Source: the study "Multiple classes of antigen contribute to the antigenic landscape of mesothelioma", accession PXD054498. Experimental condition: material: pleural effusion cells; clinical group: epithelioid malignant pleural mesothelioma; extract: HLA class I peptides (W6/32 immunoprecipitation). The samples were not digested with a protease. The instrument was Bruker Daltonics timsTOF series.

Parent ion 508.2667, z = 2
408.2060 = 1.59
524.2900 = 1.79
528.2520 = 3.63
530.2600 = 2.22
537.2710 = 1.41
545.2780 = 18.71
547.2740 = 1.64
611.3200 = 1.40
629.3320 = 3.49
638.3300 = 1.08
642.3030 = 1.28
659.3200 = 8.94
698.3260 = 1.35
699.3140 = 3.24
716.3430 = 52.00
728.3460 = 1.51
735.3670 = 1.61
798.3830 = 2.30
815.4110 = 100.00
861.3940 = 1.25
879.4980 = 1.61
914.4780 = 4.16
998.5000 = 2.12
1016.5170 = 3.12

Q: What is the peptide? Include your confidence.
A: TVVGNPRSW (high)

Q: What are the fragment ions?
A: 408.2060 y(7)²⁺ | 528.2520 y(4)-NH3 | 545.2780 y(4) | 659.3200 y(5) | 698.3260 y(6)-H2O | 699.3140 y(6)-NH3 | 716.3430 y(6) | 798.3830 y(7)-NH3 | 815.4110 y(7) | 914.4780 y(8)

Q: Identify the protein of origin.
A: Transmembrane 9 superfamily member 1 (TM9SF1, O15321), residues 2 to 10.

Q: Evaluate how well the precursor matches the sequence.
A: The error is -5.7 ppm, given a calculated m/z of 508.2696.

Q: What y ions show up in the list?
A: y4, y5, y6, y7 and y8.

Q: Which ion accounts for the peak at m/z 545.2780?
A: m/z 545.2780 represents y(4), namely the last 4 residues (PRSW), charge 1+.